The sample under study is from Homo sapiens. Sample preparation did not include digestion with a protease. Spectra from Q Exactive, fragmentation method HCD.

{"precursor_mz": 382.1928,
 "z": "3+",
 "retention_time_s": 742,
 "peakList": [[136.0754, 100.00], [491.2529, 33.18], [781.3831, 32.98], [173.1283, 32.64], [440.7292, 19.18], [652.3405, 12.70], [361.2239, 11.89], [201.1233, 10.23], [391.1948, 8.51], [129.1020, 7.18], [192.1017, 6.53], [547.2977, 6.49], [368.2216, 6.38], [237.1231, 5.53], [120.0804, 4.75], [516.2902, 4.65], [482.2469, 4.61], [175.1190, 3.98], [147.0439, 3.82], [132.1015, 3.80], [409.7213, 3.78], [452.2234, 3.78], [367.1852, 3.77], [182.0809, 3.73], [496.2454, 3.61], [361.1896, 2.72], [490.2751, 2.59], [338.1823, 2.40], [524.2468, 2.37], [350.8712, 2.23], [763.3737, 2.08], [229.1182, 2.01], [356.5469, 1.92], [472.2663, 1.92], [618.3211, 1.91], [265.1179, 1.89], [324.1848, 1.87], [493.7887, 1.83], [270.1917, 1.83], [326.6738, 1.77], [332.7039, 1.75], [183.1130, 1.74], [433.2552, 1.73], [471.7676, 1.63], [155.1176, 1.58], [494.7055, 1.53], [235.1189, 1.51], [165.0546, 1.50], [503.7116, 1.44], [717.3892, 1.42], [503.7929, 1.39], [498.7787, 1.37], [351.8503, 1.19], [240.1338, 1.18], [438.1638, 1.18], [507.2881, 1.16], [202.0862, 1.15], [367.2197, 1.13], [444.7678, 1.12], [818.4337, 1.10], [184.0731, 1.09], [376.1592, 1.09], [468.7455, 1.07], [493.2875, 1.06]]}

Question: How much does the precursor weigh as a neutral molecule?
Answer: 1143.557 Da, from (m/z − 1.00728) × 3.

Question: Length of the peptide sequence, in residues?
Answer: Residues: 9.

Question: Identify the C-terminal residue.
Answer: The residue is tyrosine (Y).

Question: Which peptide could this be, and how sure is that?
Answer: YTVEKREGY
ID confidence: confident, 99%
Next best: none in contention

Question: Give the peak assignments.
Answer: {"182.0809": "y1", "524.2468": "y4", "652.3405": "y5", "326.6738": "y5^2+", "781.3831": "y6", "391.1948": "y6^2+", "440.7292": "y7^2+", "491.2529": "y8^2+", "265.1179": "b2", "482.2469": "b8^2+", "763.3737": "y6-H2O", "237.1231": "a2", "173.1283": "int. TV-CO", "183.1130": "int. TV-H2O", "201.1233": "int. TV", "229.1182": "int. VE", "136.0754": "immonium Y"}
Likely interfering peptide: RLYGGM[+15.9949]NYR (3+, m/z 382.52): y1 175.1190, b2 270.1917, y2 338.1823, b3 433.2552, y3 452.2234, b4 490.2751, b5 547.2977